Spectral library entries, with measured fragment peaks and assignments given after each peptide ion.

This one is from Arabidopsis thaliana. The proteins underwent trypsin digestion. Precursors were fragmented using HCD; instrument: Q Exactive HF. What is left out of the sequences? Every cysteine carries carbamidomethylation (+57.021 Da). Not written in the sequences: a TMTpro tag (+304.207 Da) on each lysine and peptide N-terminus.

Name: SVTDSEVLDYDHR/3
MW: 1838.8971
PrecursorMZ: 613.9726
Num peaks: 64
101.071 104
102.055 393 E immonium
110.072 304 H immonium
116.071 54
120.081 88
136.076 372 Y immonium
156.077 143
158.092 69 y1-NH3
159.092 105
171.077 72
175.119 710 y1
185.092 77
185.165 54
187.144 55
199.072 133 int TD-H2O
201.123 77 int VT
217.082 158 int TD
230.171 357
232.177 82
235.119 111
253.130 137
286.103 69
287.679 56
294.167 66 y2-H2O
295.151 73 y2-NH3
305.214 277 intact tag
312.178 999 y2
345.111 58
359.139 59
376.252 74
388.288 131
392.246 240 b1
418.298 53
434.257 144
451.320 678
463.320 54 a2
491.315 299 b2
508.341 97
522.357 108
535.306 65
580.346 138
590.268 227 y4
592.363 170 b3
623.370 69
648.352 105
705.295 291 y5
707.390 398 b4
720.400 77
737.364 362
762.395 131
776.411 206 b5-H2O
794.422 192 b5
811.419 56
818.379 290 y6
875.479 63
895.472 94 a6
905.457 66 b6-H2O
917.446 106 y7
923.464 370 b6
1067.567 60
1069.572 96
1070.582 139
1071.581 160
1073.576 57
Probability correct: 99%

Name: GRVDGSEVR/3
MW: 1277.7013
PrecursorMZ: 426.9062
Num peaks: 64
102.055 125 E immonium
110.072 207
112.087 229 R-NH3 immonium
113.071 76
115.087 175
116.071 165
120.069 57
142.098 86
157.109 51 y1-H2O
158.092 305 y1-NH3
173.092 119
175.119 999 y1
207.643 56
221.640 52
230.171 111
246.156 83
257.161 123 y2-NH3
259.673 66 b2++
274.187 790 y2
288.203 59
305.214 247 intact tag
362.236 61 b1
363.181 298
366.720 152 b4++
379.262 75
388.287 65
424.750 54
425.262 50
438.747 54 b6++
451.320 181
478.208 82
489.270 191
490.262 50 y4
491.278 71
501.311 179 b2-NH3
503.267 153 b7++
547.284 521 y5
552.783 55
553.286 56
553.786 94
559.792 62
560.290 110
560.794 115
561.294 166
561.797 212
562.299 267
575.304 49
576.308 60
577.315 63
662.310 240 y6
681.366 54
695.397 58
696.399 131
697.334 122
698.334 236
761.377 147 y7
820.406 53
821.409 58
822.413 78
847.397 53
848.403 65
849.405 80
850.408 129
957.472 61
Probability correct: 99%

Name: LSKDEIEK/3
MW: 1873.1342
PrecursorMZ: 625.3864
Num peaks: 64
110.072 101
173.150 108
175.119 77
175.157 72
230.171 999
232.177 178
284.680 67
298.677 95
305.214 550 intact tag
362.237 73
388.288 227
390.304 242 a1
405.725 83
418.299 495 b1
451.320 769 y1
505.331 123 b2
526.834 253 b4++
580.363 367 y2
591.355 192 b5++
594.850 198
635.371 65 int SKD
693.449 219 y3
712.417 110 b7++
728.928 132 y7++
785.469 109
804.478 74 y4-H2O
822.490 295 y4
850.501 66
857.507 130
858.006 178
858.510 288
859.011 407
859.513 569
860.015 764
894.534 71
895.533 138
896.536 145
897.540 201
937.518 147 y5
1024.574 72
1025.579 91
1026.584 125
1138.674 99
1139.671 119
1267.737 100
1269.707 82
1300.726 69
1301.734 112
1487.856 70
1488.856 80
1489.860 124
1541.875 66
1543.915 76
1544.880 75
1545.891 100
1546.889 106
1547.892 115
1553.881 131
1555.874 170
1557.889 154
1559.890 301
1561.900 403
1563.907 532
1565.907 380
Probability correct: 99%